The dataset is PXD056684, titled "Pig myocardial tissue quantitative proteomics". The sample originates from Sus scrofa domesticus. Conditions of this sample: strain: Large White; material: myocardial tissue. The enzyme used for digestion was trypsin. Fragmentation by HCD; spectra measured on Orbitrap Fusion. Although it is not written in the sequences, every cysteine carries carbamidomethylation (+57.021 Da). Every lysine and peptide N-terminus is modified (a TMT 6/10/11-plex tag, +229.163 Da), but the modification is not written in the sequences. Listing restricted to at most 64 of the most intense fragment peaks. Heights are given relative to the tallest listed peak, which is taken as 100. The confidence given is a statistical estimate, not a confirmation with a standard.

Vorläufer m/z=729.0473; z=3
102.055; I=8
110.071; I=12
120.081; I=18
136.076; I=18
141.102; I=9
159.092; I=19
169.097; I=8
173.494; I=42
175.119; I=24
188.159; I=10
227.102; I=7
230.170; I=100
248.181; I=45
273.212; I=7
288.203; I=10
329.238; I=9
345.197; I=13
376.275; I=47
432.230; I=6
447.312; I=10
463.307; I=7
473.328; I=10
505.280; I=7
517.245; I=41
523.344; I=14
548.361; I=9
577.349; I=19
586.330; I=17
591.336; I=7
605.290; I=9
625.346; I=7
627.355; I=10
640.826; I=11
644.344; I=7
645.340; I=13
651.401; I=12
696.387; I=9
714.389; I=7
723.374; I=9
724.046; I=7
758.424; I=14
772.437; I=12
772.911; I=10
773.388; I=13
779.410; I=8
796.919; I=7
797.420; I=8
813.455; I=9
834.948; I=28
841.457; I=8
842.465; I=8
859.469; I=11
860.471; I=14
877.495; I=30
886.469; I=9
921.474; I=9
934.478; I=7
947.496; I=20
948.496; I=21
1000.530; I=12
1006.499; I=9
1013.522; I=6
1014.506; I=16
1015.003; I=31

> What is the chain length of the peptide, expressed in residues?
It contains 14 residues.

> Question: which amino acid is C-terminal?
Lysine, K.

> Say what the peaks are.
y(1)+ = 376.275, y(2)+ = 523.344, y(3)+ = 651.401, y(5)+ = 877.495, y(11)++ = 834.948, b(1)+ = 345.197, b(3)+ = 517.245, b(8)++ = 605.290, y(5)-NH3+ = 860.471, precursor-NH3+++ = 723.374, imm E = 102.055, imm F = 120.081, imm Y = 136.076, cleaved tag = 230.170

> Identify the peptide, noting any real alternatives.
* DGDYREFPVPEQFK - 99%